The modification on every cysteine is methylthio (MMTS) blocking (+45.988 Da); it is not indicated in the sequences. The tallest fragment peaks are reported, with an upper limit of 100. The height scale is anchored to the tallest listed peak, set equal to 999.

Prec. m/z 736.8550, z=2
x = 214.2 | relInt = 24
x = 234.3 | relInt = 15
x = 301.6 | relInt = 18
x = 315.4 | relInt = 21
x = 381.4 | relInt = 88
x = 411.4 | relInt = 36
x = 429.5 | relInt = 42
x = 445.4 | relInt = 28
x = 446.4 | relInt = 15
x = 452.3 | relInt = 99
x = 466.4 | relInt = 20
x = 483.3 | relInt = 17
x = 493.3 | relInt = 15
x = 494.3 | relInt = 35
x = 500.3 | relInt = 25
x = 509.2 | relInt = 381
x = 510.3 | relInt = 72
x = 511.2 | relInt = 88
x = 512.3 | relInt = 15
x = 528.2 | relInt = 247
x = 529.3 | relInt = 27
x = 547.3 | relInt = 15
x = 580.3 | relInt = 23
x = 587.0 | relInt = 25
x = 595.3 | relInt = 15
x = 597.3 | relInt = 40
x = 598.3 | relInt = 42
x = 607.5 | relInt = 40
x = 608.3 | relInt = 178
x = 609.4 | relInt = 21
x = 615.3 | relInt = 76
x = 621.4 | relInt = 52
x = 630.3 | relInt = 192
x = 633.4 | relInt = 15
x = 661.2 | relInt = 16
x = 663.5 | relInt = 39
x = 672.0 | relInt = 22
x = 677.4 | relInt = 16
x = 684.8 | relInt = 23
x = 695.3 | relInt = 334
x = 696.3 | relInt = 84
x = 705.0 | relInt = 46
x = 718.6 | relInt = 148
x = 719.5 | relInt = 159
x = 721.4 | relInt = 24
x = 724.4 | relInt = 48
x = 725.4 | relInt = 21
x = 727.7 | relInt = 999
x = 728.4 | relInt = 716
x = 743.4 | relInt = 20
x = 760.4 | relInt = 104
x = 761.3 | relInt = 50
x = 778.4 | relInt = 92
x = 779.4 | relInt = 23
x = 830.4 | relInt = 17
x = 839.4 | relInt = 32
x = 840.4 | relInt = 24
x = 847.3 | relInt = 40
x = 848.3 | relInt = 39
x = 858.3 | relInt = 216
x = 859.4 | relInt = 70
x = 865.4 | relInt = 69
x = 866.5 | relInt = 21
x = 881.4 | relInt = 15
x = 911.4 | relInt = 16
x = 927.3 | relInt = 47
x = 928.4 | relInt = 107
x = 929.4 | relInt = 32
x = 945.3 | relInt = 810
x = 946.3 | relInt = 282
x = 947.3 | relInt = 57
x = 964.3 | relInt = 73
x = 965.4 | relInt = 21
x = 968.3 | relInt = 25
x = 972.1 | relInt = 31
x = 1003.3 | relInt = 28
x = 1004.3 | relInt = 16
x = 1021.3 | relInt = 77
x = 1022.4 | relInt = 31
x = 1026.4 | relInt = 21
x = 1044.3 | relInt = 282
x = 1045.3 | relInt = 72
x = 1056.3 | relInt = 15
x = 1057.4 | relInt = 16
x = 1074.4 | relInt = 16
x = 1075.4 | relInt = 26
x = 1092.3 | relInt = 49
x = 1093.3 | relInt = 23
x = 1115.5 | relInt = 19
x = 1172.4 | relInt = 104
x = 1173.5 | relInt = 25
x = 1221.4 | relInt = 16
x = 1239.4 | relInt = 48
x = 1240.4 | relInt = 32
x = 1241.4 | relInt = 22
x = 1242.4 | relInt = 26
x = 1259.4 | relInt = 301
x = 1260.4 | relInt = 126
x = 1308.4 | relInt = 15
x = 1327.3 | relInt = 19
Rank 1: NVSQVSYSVGAM(ox)SK - very high, 99%
PTMs: oxidation on M12
Chemical formula: C61H101N17O23S
Calculated mass: 1471.6977 Da
Precursor error: -1.5 ppm
Intensity explained: 72%
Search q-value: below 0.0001
Organism: Bemisia tabaci
Neutral mass: 1471.695 Da
Order not shown by the fragments: N1-V2, M12-K14
Assignments: y3 +M(ox)SK (381.4), y4 +A (452.3), y5 +G (509.2), y6 +V (608.3), y7 +S (695.3), y8 +Y (858.3), y9 +S (945.3), y10 +V (1044.3), y11 +Q (1172.4), y12 +S (1259.4), y12(2+) (630.3), b2 +NV (214.2), b5 +SQV (528.2), b6 +S (615.3), b7 +Y (778.4), b8 +S (865.4), b9 +V (964.3), b10 +G (1021.3), b11 +A (1092.3), y9-H2O (927.3), y9-NH3 (928.4), y10-H2O (1026.4), y12-NH3 (1242.4), b5-NH3 (511.2), b6-H2O (597.3), b6-NH3 (598.3), b7-H2O (760.4), b8-H2O (847.3), b11-NH3 (1075.4), a5 (500.3), precursor-H2O(2+) (727.7), b5-NH3 isotope (512.3), b5 isotope (529.3), y6 isotope (609.4), y7 isotope (696.3), b7 isotope (779.4), y8 isotope (859.4), b8 isotope (866.5), y9-NH3 isotope (929.4), y9 isotope (946.3), b9 isotope (965.4), b10 isotope (1022.4), y10 isotope (1045.3), b11 isotope (1093.3), y11 isotope (1173.5), y12 isotope (1260.4)

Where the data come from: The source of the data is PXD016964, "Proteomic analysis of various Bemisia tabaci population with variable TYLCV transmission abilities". Sample organism: Bemisia tabaci. Adults ground in liquid nitrogen, TCA-acetone precipitation, urea solubilisation, DTT reduction, MMTS blocking, trypsin digestion, SPE desalting; nanoLC C18 on LTQ Orbitrap Velos, top-10 DDA, triplicate injections with blanks. The proteins were cleaved with trypsin. Measured on LTQ Orbitrap Velos. Fragment masses are of low resolution, good to about 0.5 m/z.